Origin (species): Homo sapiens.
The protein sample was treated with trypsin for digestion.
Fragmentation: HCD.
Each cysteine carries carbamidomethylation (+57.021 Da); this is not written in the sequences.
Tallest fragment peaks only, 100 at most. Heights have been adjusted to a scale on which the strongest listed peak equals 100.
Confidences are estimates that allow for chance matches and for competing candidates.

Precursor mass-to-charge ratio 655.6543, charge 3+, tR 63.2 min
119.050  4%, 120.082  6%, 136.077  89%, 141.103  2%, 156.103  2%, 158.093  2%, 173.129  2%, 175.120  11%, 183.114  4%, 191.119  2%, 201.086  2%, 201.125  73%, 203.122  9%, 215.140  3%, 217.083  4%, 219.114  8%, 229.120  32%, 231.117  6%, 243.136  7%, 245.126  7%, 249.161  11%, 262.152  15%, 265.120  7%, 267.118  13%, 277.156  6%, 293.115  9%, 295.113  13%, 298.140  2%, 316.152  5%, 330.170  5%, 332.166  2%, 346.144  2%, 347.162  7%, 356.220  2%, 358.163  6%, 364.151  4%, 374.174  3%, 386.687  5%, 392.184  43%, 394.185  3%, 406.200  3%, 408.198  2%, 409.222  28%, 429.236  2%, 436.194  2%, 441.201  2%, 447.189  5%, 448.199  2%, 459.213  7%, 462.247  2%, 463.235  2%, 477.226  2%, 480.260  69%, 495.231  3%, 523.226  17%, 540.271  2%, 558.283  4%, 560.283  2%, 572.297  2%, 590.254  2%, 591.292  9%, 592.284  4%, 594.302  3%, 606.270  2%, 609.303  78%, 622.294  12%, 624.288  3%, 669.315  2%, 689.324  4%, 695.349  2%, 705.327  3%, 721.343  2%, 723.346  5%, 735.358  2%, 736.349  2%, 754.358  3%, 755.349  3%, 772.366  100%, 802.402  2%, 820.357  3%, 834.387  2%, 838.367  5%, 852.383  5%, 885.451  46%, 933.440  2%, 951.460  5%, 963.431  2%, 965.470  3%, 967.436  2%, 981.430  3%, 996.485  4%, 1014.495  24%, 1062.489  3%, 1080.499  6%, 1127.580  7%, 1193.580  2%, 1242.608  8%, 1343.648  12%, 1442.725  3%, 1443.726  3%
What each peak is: y1 (175.120), y2 (262.152), y3 (409.222), y4 (480.260), y5 (609.303), y6 (772.366), y6++ (386.687), y7 (885.451), y8 (1014.495), y9 (1127.580), y10 (1242.608), y11 (1343.648), y12 (1442.725), b2 (229.120), b3 (392.184), b4 (523.226), b5 (622.294), b6 (723.346), b7 (838.367), b8 (951.460), b9 (1080.499), b10 (1193.580), y1-NH3 (158.093), y2-NH3 (245.126), y4-H2O (462.247), y4-NH3 (463.235), y5-H2O (591.292), y6-H2O (754.358), y8-H2O (996.485), b3-H2O (374.174), b6-H2O (705.327), b7-H2O (820.357), b8-H2O (933.440), b9-H2O (1062.489), a2 (201.125), a4 (495.231), a5 (594.302), a6 (695.349), internal-AF-CO (191.119), internal-EA (201.086), internal-MV-CO (203.122), internal-LE-CO (215.140), internal-TD (217.083), internal-AF (219.114), internal-MV (231.117), internal-LE (243.136), internal-LY-CO (249.161), internal-YE-CO (265.120), internal-YM-CO (267.118), internal-LY (277.156), internal-YE (293.115), internal-YM (295.113), internal-VTD-H2O (298.140), internal-VTD (316.152), internal-TDL (330.170), internal-MVT (332.166), internal-YEA-H2O (346.144), internal-LEL (356.220), internal-DLE (358.163), internal-YEA (364.151), internal-YMV (394.185), internal-ELY (406.200), internal-LYM (408.198), internal-VTDL (429.236), internal-TDLE (459.213), imm. F (120.082), imm. Y (136.077), y12 iso1 (1443.726)
Possible peptides:
- DLYMVTDLELYEAFSR: 99%
Mods: none
Formula: C89H133N19O29S
Monoisotopic mass: 1963.9237 Da
Mass error: +8.8 ppm
Intensity explained: 91%
Backbone bonds with an ion: 14 of 15
Source protein: Dihydropyrimidinase (DPYS, Q14117)
Residues: 166-181
Observed mass: 1963.941 Da
Residues the ladder does not order: D1-L2